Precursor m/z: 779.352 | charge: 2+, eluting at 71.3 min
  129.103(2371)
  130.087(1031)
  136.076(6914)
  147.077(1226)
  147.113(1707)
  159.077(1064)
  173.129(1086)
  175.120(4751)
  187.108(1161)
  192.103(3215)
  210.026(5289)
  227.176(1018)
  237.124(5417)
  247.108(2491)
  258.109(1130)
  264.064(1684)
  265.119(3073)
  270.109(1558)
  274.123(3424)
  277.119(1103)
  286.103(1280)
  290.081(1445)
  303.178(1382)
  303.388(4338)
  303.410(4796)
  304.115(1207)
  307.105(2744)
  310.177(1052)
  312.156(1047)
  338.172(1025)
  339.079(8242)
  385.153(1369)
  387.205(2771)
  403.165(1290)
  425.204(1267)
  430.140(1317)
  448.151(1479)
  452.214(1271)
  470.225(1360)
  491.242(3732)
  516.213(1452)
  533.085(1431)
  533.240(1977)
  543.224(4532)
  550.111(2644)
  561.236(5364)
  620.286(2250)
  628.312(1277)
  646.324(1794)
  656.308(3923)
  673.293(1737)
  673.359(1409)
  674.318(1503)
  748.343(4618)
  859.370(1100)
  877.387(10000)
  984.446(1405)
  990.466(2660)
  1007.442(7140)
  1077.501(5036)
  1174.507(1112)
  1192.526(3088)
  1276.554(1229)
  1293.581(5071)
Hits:
1. YTTDSIEQEGMQR | 0.99
Formula: C63H100N18O26S
Calculated monoisotopic mass: 1556.6777 Da
Matched intensity: 40%
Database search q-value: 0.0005
Observed mass: 1556.689 Da
Residues the ladder does not order: Y1-T2, G10-M11
Annotation: imm(Y) = 136.076 | y1 = 175.120 | a2 = 237.124 | b2-H2O = 247.108 | b2 = 265.119 | int(TDS-H2O) = 286.103 | y2 = 303.178 | int(TDS) = 304.115 | a3 = 338.172 | y4 = 491.242 | y5 = 620.286 | y6 = 748.343 | y7-H2O = 859.370 | y7 = 877.387 | y8 = 990.466 | y9 = 1077.501 | y10-H2O = 1174.507 | y10 = 1192.526 | y11-NH3 = 1276.554 | y11 = 1293.581

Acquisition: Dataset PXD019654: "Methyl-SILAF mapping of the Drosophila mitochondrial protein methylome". Sample origin: Drosophila melanogaster. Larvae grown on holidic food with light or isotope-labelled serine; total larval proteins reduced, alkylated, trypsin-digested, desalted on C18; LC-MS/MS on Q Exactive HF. Digested with trypsin. Fragmented by HCD.